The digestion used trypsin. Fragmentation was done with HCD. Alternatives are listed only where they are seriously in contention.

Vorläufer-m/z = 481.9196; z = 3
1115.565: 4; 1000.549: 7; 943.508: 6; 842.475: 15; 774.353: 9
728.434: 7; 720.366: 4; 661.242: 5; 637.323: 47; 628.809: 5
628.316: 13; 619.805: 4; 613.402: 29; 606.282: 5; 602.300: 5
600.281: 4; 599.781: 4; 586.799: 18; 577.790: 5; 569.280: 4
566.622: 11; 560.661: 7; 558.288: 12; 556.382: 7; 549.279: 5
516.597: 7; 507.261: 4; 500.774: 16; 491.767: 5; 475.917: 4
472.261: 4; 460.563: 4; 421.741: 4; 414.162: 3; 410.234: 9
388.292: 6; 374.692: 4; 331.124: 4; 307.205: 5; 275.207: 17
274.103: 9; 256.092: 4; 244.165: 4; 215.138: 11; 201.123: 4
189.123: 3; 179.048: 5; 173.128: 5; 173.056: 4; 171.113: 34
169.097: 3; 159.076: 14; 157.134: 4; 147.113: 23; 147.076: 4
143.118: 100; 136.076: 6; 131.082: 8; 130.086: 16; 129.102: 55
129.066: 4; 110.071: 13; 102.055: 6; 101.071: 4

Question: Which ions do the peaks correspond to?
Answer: 143.118 -> a2, 129.102 -> y1-H2O, 637.323 -> y13++, 171.113 -> b2, 613.402 -> y6, 147.113 -> y1, 586.799 -> y12++, 275.207 -> y2, 500.774 -> y10++, 130.086 -> y1-NH3, 842.475 -> y8, 159.076 -> int. TG, 628.316 -> y13-H2O++, 558.288 -> y11++, 274.103 -> int. TGD, 131.082 -> int. TG-CO, 1000.549 -> y10, 728.434 -> y7, 556.382 -> y5, 388.292 -> y3, 491.767 -> y10-H2O++, 307.205 -> y6++, 549.279 -> y11-H2O++, 577.790 -> y12-H2O++, 628.809 -> y13-NH3++, 173.128 -> int. VT-CO, 201.123 -> int. VT, 244.165 -> a3, 421.741 -> y8++, 475.917 -> prec-H2O+++, 173.056 -> int. GD, 331.124 -> int. TND, 256.092 -> int. TGD-H2O, 1115.565 -> y11, 472.261 -> y9++, 169.097 -> int. PA

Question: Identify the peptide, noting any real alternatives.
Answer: AVTGDGTNDGPALKK (99%)